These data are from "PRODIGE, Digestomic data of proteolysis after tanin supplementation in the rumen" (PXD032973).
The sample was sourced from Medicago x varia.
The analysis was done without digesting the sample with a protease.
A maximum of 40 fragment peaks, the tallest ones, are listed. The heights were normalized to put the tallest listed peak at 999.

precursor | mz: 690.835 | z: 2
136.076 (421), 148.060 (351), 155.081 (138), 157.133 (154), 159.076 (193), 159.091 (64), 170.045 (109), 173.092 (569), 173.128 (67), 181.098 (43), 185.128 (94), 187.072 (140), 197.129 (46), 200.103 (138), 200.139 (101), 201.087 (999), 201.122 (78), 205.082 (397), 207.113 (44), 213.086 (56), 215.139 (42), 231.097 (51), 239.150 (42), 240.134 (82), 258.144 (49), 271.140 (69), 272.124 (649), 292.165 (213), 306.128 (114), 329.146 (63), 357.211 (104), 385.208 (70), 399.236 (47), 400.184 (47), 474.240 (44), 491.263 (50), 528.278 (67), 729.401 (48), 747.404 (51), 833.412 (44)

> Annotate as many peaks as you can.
{"b2": 201.087, "b3": 272.124, "a2": 173.092, "Y immonium": 136.076, "y2": 205.082, "y1": 148.060, "int(YK)": 292.165, "int(TG)": 159.076, "int(AI-CO)": 157.133, "y2-H2O": 187.072, "int(AQ)": 200.103, "y3": 306.128, "a4": 357.211, "int(KA)": 200.139, "int(AI)": 185.128, "b4": 385.208, "int(AQA)": 271.140, "int(QAE)": 329.146, "int(ET-H2O)": 213.086, "b7": 747.404, "int(ET)": 231.097, "int(YKAQ)": 491.263, "int(KAQA)": 399.236, "int(AQAE)": 400.184}

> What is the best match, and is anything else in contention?
AEAIYKAQAETGE
Estimated confidence: 99%
Not ruled out: -

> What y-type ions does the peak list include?
y1, y2 and y3.

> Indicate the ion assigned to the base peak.
Peak at m/z 201.087, assigned b2: the first 2 residues (AE), charge 1+.

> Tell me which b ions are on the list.
b2, b3, b4 and b7.